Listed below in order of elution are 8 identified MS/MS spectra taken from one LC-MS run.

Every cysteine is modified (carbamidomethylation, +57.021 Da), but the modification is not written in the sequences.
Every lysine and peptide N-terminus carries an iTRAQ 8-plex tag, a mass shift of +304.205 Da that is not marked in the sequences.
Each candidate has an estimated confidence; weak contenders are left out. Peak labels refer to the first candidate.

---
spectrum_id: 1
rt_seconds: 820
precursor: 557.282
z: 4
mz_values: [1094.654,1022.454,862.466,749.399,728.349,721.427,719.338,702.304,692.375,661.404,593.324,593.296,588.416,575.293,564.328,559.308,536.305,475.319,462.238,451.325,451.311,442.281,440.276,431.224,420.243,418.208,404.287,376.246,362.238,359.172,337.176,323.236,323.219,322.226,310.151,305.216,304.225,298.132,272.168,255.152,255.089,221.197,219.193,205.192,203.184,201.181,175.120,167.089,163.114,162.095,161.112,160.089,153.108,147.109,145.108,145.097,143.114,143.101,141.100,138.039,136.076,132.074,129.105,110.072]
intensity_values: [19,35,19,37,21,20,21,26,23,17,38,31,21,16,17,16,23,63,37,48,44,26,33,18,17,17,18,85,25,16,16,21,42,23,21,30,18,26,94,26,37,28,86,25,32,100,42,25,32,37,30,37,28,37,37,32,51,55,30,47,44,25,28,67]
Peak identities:
y1+ 175.12
whole tag 305.22
b1+ 362.24
y4+ 462.24
b3+ 536.31
b4+ 593.32
b5+ 692.38
y6-NH3+ 702.30
y6+ 719.34
b6+ 749.40
y9+ 1022.45
Leading candidate: GSSGVGLTAAVTSDQETGER [strong]
Modified residues: only the fixed ones; Calculated monoisotopic mass: 2225.1078 Da; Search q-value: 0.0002; Observed mass: 2225.099 Da

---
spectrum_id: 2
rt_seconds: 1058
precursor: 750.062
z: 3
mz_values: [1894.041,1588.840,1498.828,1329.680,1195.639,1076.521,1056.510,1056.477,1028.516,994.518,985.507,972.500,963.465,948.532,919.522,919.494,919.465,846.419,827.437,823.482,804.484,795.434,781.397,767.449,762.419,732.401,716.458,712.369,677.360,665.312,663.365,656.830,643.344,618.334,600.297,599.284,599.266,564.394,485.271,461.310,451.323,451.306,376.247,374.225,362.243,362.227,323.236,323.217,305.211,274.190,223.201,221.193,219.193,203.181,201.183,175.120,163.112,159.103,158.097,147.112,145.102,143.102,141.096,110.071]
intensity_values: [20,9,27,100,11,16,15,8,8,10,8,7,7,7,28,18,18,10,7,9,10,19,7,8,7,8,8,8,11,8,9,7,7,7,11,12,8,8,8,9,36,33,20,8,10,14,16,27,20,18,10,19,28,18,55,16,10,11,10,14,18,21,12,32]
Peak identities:
y1+ 175.12
y2+ 274.19
b1+ 362.24
b2+ 461.31
int PRTED 599.28
y5+ 618.33
y11-NH3++ 656.83
int PRTEDL 712.37
b5+ 804.48
y7+ 846.42
b6+ 919.49
b16-H2O++ 1028.52
y9+ 1076.52
y11+ 1329.68
Leading candidate: GVTLEDPRTEDLSQEVR [strong]
Modified residues: only the fixed ones; Calculated monoisotopic mass: 2247.1650 Da; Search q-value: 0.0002; Observed mass: 2247.164 Da

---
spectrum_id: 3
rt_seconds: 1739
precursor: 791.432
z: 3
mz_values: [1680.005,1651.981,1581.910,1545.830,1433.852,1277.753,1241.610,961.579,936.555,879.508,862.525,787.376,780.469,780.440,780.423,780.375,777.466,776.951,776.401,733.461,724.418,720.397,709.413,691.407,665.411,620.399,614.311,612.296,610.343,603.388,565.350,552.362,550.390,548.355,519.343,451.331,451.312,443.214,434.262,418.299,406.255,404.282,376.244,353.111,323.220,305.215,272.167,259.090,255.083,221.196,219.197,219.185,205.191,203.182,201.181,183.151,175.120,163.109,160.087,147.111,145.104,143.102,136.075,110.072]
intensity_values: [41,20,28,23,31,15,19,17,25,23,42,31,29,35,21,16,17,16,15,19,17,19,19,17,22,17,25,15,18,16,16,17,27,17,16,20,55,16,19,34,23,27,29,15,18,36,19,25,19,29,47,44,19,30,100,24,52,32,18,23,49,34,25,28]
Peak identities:
b1+ 376.24
y1+ 451.31
y2+ 552.36
b3+ 610.34
b4-H2O+ 691.41
b4+ 709.41
y4+ 724.42
b5+ 780.47
b6+ 879.51
b7+ 936.56
Leading candidate: AFSVAVGLGQVNSNGDTK [strong]
Modified residues: only the fixed ones; Calculated monoisotopic mass: 2371.2957 Da; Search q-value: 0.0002; Observed mass: 2371.274 Da

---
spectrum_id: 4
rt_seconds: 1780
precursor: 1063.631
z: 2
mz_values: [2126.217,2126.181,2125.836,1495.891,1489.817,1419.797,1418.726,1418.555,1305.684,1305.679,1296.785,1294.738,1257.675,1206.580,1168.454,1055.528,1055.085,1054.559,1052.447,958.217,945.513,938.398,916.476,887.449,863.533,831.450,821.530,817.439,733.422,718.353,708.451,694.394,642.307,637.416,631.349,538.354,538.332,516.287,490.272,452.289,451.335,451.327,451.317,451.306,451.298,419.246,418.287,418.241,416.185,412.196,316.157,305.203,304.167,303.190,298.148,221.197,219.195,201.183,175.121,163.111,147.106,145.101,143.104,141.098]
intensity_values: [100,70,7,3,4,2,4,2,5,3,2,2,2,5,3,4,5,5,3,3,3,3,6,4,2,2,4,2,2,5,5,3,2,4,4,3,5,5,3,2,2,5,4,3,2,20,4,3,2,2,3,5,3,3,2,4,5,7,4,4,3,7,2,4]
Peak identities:
y1+ 451.32
y2+ 538.35
y3+ 637.42
y4+ 708.45
b4+ 718.35
y5+ 821.53
b5+ 831.45
b6+ 945.51
precursor-NH3++ 1055.09
b9+ 1305.68
b11+ 1489.82
y11+ 1495.89
Leading candidate: NPDSINFNVIAVSK [strong]
Modified residues: only the fixed ones; Calculated monoisotopic mass: 2125.1993 Da; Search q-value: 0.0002; Source protein: Ubiquitin carboxyl-terminal hydrolase (Ahy_Scaffold1g107082, A0A444WUD8); Observed mass: 2125.247 Da

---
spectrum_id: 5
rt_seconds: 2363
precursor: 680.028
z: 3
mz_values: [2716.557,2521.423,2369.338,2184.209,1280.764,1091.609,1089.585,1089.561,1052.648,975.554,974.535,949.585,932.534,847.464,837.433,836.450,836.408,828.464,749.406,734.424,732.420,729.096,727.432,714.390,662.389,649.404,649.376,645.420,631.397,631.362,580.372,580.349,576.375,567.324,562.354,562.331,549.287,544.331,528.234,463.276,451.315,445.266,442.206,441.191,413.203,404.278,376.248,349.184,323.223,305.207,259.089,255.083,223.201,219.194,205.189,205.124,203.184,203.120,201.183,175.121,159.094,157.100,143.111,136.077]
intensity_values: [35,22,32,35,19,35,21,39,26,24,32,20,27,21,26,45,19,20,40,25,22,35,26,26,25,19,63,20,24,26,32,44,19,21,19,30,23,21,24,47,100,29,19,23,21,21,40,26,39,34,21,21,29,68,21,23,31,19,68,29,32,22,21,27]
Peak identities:
y1+ 175.12
y3+ 349.18
b1+ 376.25
int SPLD 413.20
b2-H2O+ 445.27
b2+ 463.28
b3-H2O+ 544.33
y5+ 549.29
b3+ 562.35
b4-H2O+ 631.36
b4+ 649.38
y6+ 662.39
y7+ 749.41
y8+ 836.45
b7+ 974.54
b8+ 1089.56
Leading candidate: ASVSPLDDLSSLSLSSR [very strong]
Modified residues: only the fixed ones; Calculated monoisotopic mass: 2037.0897 Da; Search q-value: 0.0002; Observed mass: 2037.062 Da

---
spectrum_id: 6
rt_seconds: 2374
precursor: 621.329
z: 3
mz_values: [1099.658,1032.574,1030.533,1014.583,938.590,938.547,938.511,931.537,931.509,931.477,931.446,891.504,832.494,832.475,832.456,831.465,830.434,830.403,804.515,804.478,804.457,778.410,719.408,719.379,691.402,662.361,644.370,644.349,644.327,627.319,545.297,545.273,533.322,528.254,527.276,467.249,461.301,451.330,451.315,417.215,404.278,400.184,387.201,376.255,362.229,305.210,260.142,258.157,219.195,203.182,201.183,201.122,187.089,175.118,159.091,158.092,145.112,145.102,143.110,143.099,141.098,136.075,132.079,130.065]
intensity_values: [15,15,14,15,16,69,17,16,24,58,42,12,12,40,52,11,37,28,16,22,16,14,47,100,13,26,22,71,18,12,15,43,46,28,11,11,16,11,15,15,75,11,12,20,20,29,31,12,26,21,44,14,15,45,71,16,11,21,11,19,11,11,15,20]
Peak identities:
y1-NH3+ 158.09
imm. W 159.09
y1+ 175.12
int VT 201.12
whole tag 305.21
int VTW 387.20
y3-NH3+ 400.18
b1+ 404.28
y3+ 417.22
y4-NH3+ 528.25
b2+ 533.32
y4+ 545.27
y5-NH3+ 627.32
y5+ 644.35
b3+ 662.36
b4+ 719.38
y6+ 830.43
b5+ 832.48
y7+ 931.48
b6+ 931.54
b7-H2O+ 1014.58
y8+ 1030.53
b7+ 1032.57
Leading candidate: VEEGLVTWVQQNR [very strong]
Modified residues: only the fixed ones; Calculated monoisotopic mass: 1861.0001 Da; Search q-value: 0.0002; Observed mass: 1860.965 Da

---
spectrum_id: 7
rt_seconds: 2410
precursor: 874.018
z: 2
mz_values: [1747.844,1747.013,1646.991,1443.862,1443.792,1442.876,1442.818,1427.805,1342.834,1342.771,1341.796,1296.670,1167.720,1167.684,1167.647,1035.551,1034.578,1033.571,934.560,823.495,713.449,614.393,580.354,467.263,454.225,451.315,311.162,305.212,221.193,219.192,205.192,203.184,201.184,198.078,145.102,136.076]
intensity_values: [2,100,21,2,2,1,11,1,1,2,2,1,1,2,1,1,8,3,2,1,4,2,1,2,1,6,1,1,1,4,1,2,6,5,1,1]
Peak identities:
imm. Y 136.08
whole tag 305.21
y1+ 451.32
b6++ 467.26
y2+ 614.39
y3+ 713.45
b7+ 1034.58
b9+ 1296.67
precursor+ 1747.01
Leading candidate: HSALGYTVYK [strong]
Modified residues: only the fixed ones; Calculated monoisotopic mass: 1745.9926 Da; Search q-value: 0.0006; Source protein: Protein FAR1-RELATED SEQUENCE (Ahy_B03g064301, A0A444ZZB7); Observed mass: 1746.021 Da

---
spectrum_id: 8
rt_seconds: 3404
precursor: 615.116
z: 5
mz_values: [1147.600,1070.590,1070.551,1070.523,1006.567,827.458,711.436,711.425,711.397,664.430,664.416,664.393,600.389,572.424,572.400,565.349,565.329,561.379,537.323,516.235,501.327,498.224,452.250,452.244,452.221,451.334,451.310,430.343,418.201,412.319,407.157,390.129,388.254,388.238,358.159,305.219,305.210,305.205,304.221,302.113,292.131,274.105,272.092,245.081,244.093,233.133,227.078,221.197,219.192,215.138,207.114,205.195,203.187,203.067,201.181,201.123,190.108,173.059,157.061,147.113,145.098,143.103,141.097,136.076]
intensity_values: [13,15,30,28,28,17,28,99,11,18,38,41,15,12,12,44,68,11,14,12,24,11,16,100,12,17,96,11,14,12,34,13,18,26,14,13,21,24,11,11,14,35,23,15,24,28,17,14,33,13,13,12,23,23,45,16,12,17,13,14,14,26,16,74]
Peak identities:
imm. Y 136.08
int TGD 274.11
whole tag 305.21
int DEL 358.16
int YQD 407.16
y1+ 451.31
b1+ 452.25
b2+ 565.33
b3+ 664.39
y3+ 711.44
b4+ 827.46
b6+ 1070.55
y7+ 1147.60
Leading candidate: M[+15.9949]LVYQDLLTGDELLSDSFPYK [strong]
Modified residues: oxidation on M1; Calculated monoisotopic mass: 3070.6034 Da; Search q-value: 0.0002; Observed mass: 3070.544 Da

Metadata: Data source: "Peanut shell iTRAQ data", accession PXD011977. Organism of origin: Arachis hypogaea. Sample conditions: run type: fraction series; material: shell; extract: high-pH reversed-phase peptide fraction; itraq channels: mixed treatment conditions. For digestion, trypsin was used. Spectrometer: TripleTOF 5600.